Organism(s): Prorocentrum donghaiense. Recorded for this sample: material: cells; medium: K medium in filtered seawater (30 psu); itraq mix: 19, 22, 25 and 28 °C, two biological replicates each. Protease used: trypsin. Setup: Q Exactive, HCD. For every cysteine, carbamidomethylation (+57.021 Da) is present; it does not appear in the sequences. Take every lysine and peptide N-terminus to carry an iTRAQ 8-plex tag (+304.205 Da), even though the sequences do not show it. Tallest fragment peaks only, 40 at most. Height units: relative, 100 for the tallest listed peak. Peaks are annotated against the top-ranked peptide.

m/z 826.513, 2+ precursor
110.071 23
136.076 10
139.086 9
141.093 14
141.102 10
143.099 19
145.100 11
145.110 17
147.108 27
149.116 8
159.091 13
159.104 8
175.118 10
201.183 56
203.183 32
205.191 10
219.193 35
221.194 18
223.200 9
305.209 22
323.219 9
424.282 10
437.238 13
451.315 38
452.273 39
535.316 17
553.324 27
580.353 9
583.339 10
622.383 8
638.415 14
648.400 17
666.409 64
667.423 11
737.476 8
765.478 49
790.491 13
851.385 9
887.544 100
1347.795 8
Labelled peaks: 305.21 [whole tag]; 424.28 [a_1]; 437.24 [int. PPLE]; 451.32 [y_1]; 452.27 [b_1]; 535.32 [b_2-H2O]; 553.32 [b_2]; 580.35 [y_2]; 638.42 [a_3]; 648.40 [b_3-H2O]; 666.41 [b_3]; 737.48 [a_4]; 765.48 [b_4]; 790.49 [y_4]; 887.54 [y_5]
Candidate peptides:
1. FTLVPPLEK | very high, 99%
Modified residues: only the fixed ones
Monoisotopic mass: 1651.0170 Da
Intensity explained: 53%
Backbone bonds with an ion: 7 of 8
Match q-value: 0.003